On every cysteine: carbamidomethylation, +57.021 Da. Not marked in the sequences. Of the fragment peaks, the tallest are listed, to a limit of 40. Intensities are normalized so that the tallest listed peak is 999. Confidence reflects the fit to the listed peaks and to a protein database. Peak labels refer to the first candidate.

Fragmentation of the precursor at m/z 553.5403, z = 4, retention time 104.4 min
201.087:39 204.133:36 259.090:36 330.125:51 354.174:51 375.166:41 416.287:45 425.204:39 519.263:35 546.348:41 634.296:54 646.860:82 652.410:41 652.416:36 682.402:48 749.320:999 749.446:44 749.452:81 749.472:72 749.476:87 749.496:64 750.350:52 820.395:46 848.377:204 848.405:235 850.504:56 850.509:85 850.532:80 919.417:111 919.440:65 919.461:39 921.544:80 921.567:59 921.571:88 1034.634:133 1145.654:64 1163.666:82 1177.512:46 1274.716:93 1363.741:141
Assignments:
204.133	y2 +GK
416.287	y4 +VL
652.416	y6 +HV
749.472	y7 +P
850.509	y8 +T
921.544	y9 +A
1034.634	y10 +L
1163.666	y11 +E
646.860	y12++ +E
1363.741	y13 +A
519.263	b4
634.296	b5 +D
749.320	b6 +D
375.166	b6++
848.377	b7 +V
919.417	b8 +A
1177.512	b10 +EE
1145.654	y11-H2O
1274.716	y12-H2O
820.395	a7
201.087	internal-AE
259.090	internal-EE
330.125	internal-DDV
Peptide call: NRTFDDVAEELATPHVVLGK [0.95]; alternatively NRTFDDVAEELATPHIVVGK [0.05]
Another sequence also explains some of the peaks.
Modifications: none
Molecular formula: C97H155N27O32
Precursor error: -0.5 ppm
Matched intensity: 69%
Stretches of unproven order: N1-F4, H15-V16, V17-L18, G19-K20

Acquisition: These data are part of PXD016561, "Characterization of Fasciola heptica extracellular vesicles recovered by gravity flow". The sample derives from Fasciola hepatica. Conditions of this sample: material: extracellular vesicles from excretory-secretory products; time: adult stage, 5 h culture; extract: gravity flow dialysis isolation. Digestion: trypsin.